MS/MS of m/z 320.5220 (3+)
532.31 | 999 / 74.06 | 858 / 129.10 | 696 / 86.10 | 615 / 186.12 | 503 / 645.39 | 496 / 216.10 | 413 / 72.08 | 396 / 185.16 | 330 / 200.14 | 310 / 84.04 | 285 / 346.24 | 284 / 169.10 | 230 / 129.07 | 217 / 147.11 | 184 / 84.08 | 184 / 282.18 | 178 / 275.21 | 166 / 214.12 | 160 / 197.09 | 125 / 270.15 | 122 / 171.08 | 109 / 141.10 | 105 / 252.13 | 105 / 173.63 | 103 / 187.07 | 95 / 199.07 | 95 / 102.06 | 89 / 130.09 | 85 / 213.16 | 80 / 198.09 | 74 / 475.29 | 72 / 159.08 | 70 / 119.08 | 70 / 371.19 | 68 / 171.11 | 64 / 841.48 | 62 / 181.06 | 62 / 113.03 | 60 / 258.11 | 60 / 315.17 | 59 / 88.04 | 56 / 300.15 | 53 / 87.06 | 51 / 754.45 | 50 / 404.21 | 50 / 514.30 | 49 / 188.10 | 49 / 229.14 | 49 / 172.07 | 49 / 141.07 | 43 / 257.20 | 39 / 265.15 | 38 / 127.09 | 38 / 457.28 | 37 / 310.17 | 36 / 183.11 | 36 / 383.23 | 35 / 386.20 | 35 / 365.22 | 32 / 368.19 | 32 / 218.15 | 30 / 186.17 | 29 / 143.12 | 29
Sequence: TNVLGEAKK
Chance of being right: 99%
Modified residues: none
Formula: C41H74N12O14
Bonds covered: 7 of 8
Measured neutral mass: 958.544 Da
Termini: one end was not made by the enzyme
Fragment matches:
72.08	Imm-V
74.06	y1^2
84.04	Imm-E-H2O
84.08	Imm-K-NH3
86.10	Imm-L/I
87.06	Imm-N
102.06	Imm-E
129.10	y1-H2O
130.09	y1-NH3
143.12	internal LG-CO
147.11	y1
159.08	internal GE-CO
171.11	internal LG
173.63	y3^2
185.16	internal VL-CO
186.12	internal NV-CO
186.17	internal VL-CO M+1
187.07	internal GE
188.10	a2
198.09	b2-H2O
199.07	b2-NH3
200.14	internal AK
213.16	internal VL
214.12	internal NV
216.10	b2
229.14	y4-H2O^2
257.20	y2-H2O
258.11	internal GEA
275.21	y2
300.15	internal LGE
315.17	b3
346.24	y3
371.19	internal LGEA
386.20	internal GEAK
457.28	y4-H2O
475.29	y4
514.30	y5-H2O
532.31	y5
645.39	y6
841.48	y8-NH3

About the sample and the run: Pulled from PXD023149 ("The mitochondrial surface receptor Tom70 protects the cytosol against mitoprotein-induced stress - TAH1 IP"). The biological material was derived from Saccharomyces cerevisiae. Sample details: material: cell lysate; extract: GFP-Trap immunoprecipitate. Digest: trypsin. Which instrument? Q Exactive HF. Note that fragments of known charge are reported as if singly charged.